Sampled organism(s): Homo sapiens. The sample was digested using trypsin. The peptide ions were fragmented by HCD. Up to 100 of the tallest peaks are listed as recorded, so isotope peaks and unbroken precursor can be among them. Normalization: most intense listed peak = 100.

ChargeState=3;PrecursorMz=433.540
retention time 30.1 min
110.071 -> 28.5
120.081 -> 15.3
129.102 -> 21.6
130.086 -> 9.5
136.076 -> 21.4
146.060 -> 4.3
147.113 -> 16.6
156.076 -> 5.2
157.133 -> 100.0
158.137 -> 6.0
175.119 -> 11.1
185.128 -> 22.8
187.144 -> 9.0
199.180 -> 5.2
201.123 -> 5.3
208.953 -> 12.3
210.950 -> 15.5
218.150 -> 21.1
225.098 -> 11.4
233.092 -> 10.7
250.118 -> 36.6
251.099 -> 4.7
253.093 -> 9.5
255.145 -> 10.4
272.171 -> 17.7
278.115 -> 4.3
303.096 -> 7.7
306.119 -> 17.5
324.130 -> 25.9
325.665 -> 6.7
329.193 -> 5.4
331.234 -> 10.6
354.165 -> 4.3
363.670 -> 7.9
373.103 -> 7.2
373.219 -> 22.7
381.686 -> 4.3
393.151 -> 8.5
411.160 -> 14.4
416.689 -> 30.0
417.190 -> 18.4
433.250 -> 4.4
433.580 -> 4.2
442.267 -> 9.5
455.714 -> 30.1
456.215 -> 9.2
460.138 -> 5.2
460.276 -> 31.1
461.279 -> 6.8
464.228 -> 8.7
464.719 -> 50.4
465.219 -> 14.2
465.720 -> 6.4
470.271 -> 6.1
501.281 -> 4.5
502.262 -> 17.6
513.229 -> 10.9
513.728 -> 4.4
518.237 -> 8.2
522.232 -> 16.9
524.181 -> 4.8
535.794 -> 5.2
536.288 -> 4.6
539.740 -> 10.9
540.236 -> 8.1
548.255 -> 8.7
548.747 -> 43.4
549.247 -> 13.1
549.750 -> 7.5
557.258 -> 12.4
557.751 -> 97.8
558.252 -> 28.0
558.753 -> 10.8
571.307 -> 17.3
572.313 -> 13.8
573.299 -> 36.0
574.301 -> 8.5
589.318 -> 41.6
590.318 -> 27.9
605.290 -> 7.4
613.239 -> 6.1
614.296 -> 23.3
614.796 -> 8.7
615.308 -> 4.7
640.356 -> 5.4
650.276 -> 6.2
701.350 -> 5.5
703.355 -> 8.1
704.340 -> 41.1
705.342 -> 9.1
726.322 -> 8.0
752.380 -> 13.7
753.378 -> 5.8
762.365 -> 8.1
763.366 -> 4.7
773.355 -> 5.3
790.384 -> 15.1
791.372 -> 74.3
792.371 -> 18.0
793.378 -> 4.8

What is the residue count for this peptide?
Length: 12 residues.

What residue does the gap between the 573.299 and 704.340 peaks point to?
Here the gap is 131.041, a match for methionine (M) with its residue mass of 131.040.

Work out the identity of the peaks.
157.133: a2 | 557.751: y10++ | 791.372: y7 | 464.719: y8++ | 548.747: y10-H2O++ | 704.340: y6 | 573.299: y5 | 455.714: y8-H2O++ | 110.071: Imm-H | 558.252: y10++ 13C | 324.130: int. ADH | 614.296: y11++ | 185.128: b2 | 373.219: y3 | 792.371: y7 13C | 272.171: y2 | 502.262: y4 | 522.232: y9++ | 411.160: int. ADHS | 465.219: y8++ 13C | 549.247: y10-H2O++ 13C | 225.098: int. HS | 175.119: y1 | 513.229: y9-H2O++ | 558.753: y10++ 13C2 | 255.145: y2-NH3 | 253.093: int. DH | 456.215: y8-H2O++ 13C | 705.342: y6 13C | 614.796: y11++ 13C | 574.301: y5 13C | 726.322: b7 | 363.670: b7++ | 549.750: y10-H2O++ 13C2 | 605.290: y11-H2O++ | 465.720: y8++ 13C2 | 158.137: a2 13C | 773.355: y7-H2O | 793.378: y7 13C2 | 513.728: y9-H2O++ 13C

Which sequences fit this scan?
ALADHSMAQ(deam)TPR - 0.90

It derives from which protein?
Signal recognition particle receptor subunit alpha (SRPRA, P08240), residues 569 to 580.

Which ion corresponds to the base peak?
Peak m/z 157.133 -> a2: the first 2 residues (AL), charge 1+, minus CO.